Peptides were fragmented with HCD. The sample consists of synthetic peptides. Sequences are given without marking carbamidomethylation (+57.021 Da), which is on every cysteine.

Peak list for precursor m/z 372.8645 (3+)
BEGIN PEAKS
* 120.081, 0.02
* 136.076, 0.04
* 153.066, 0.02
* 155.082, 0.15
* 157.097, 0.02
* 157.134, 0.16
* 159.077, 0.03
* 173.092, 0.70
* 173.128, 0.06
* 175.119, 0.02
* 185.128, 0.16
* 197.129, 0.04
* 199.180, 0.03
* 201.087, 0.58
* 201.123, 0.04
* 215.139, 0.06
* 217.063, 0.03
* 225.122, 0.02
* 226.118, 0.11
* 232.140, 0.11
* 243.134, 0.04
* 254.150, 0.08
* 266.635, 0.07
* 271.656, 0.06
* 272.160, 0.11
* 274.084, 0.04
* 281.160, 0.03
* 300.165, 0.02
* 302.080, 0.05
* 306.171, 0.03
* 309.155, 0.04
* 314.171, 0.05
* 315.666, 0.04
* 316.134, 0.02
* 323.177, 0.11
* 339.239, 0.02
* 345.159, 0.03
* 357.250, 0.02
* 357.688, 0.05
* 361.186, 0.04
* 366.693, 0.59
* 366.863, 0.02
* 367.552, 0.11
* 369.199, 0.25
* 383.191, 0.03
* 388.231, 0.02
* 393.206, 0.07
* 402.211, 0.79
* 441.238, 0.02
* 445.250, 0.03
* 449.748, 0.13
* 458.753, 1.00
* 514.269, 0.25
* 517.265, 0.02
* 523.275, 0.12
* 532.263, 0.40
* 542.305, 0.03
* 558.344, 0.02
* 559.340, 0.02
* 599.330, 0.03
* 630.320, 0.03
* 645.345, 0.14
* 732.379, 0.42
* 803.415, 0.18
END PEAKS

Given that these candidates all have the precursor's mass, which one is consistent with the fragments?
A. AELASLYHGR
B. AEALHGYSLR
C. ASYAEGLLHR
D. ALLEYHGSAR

Best fit: A
For the b and y ions, the match counts are 15 for A, 6 for B, 3 for C and 3 for D.

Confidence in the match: 99%
Explained peaks: 458.75 = y8++, 402.21 = y7++, 173.09 = a2, 366.69 = y6++, 201.09 = b2, 732.38 = y6, 532.26 = y4, 514.27 = y9-H2O++, 369.20 = y3, 803.42 = y7, 185.13 = int. LA, 157.13 = int. LA-CO, 645.35 = y5, 449.75 = y8-H2O++, 523.28 = y9++, 232.14 = y2, 323.18 = y5++, 272.16 = int. LAS, 254.15 = int. LAS-H2O, 393.21 = y7-H2O++, 266.64 = y4++, 215.14 = int. EL-CO, 173.13 = int. SL-CO, 357.69 = y6-H2O++, 314.17 = b3, 201.12 = int. SL, 243.13 = int. EL, 136.08 = imm. Y, 159.08 = int. AS, 306.17 = y8+++, 175.12 = y1, 366.86 = parent-H2O+++, 225.12 = int. EL-H2O